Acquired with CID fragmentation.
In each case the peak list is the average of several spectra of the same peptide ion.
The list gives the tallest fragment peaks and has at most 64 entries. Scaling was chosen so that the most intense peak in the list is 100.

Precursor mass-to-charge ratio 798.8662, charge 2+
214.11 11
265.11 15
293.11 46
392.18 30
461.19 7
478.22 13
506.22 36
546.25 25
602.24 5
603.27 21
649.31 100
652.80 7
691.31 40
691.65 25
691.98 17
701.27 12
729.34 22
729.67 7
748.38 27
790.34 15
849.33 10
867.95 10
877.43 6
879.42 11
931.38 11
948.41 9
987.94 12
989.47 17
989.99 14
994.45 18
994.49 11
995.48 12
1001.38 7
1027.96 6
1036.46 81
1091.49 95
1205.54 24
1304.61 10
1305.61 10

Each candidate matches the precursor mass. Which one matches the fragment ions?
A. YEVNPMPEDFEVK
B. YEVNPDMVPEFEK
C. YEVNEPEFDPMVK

Answer: B
Matched ions (b and y): 10 for A, 15 for B and 9 for C.

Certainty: 0.99
Fragment annotation: 214.11 = internal VN; 265.11 = a2; 293.11 = b2; 392.18 = b3; 478.22 = a4; 506.22 = b4; 546.25 = y9 2+; 603.27 = b5; 649.31 = y5; 652.80 = y11 2+; 701.27 = b6-NH3; 748.38 = y6; 790.34 = prec-NH3 2+; 849.33 = b7; 879.42 = y7; 931.38 = b8-NH3; 948.41 = b8; 994.45 = y8; 1091.49 = y9; 1205.54 = y10; 1304.61 = y11; 1305.61 = y11 iso1